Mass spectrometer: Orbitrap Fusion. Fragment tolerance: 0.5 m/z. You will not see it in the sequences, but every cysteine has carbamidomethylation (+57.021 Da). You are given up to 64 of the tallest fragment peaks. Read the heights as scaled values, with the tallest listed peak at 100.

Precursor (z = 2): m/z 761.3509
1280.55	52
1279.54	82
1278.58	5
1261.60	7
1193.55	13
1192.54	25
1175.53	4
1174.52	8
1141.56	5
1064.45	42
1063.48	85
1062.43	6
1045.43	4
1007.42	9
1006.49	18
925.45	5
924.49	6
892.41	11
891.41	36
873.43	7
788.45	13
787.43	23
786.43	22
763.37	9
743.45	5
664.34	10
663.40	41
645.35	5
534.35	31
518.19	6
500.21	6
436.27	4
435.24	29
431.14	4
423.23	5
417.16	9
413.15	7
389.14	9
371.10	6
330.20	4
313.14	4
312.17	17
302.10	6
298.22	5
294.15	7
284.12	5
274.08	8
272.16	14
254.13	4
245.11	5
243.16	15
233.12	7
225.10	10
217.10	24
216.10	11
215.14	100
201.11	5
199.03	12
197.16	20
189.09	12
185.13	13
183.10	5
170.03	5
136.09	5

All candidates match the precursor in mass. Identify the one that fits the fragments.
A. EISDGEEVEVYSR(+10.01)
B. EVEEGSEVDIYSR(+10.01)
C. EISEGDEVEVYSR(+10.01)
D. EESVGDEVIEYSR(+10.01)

Best fit: C
Matches among the b and y ions: 10 for A, 6 for B, 12 for C and 4 for D.

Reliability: 0.99
Assigned peaks:
ion	m/z
y1	185.13
y2	272.16
y3	435.24
y4	534.35
y5	663.40
y7	891.41
y8	1006.49
y9	1063.48
y10	1192.54
y11	1279.54
b2	243.16
b3	330.20
y2-H2O	254.13
y3-H2O	417.16
y5-H2O	645.35
y7-H2O	873.43
y9-H2O	1045.43
y10-H2O	1174.52
y11-H2O	1261.60
b2-H2O	225.10
b3-H2O	312.17
a2	215.14
a3	302.10
a4	431.14
imm(Y)	136.09
y3+i	436.27
y5+i	664.34
y7+i	892.41
y8+i	1007.42
y9+i	1064.45
y10+i	1193.55
y11+i	1280.55